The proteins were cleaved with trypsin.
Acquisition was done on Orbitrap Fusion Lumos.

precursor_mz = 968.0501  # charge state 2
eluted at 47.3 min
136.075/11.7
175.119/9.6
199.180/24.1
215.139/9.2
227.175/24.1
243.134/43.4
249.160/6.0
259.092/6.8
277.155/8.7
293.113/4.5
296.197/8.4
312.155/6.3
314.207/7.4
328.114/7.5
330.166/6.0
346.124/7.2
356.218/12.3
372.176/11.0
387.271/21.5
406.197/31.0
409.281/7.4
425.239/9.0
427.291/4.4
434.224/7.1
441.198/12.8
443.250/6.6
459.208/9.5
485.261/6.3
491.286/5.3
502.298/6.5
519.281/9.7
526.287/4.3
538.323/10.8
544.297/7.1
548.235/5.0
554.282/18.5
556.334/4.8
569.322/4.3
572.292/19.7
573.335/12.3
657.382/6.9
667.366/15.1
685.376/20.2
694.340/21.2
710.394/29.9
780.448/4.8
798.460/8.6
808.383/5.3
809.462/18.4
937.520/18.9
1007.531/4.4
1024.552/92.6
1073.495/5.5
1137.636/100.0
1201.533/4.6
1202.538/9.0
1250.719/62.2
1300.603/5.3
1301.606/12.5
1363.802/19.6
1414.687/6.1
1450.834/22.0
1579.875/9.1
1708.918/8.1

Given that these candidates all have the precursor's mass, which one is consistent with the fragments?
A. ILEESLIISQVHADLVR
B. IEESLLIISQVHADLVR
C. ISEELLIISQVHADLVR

Chosen: A (ILEESLIISQVHADLVR).

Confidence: 99%
Fragment annotation: y1+ 175.119; y3+ 387.271; y4+ 502.298; y5+ 573.335; y6+ 710.394; y7+ 809.462; y8+ 937.520; y9+ 1024.552; y10+ 1137.636; y10++ 569.322; y11+ 1250.719; y12+ 1363.802; y13+ 1450.834; y14+ 1579.875; y15+ 1708.918; b2+ 227.175; b3+ 356.218; b4+ 485.261; b5+ 572.292; b6+ 685.376; b7+ 798.460; y9-NH3+ 1007.531; b5-H2O+ 554.282; b6-H2O+ 667.366; b7-H2O+ 780.448; a2+ 199.180; a5+ 544.297; a6+ 657.382; internal-EE 259.092; internal-SLI-H2O 296.197; internal-ESL-H2O 312.155; internal-SLI 314.207; internal-EES-H2O 328.114; internal-ESL 330.166; internal-EES 346.124; internal-LEE 372.176; internal-SLII 427.291; internal-ESLI 443.250; internal-LEES 459.208
Probable second peptide in the scan: IEYLIVETYNPYTADK/2 at m/z 966.48, with b2+ 243.134; b3+ 406.197; y4+ 434.224; b4+ 519.281; y6+ 694.340; y7+ 808.383; y10+ 1201.533; y11+ 1300.603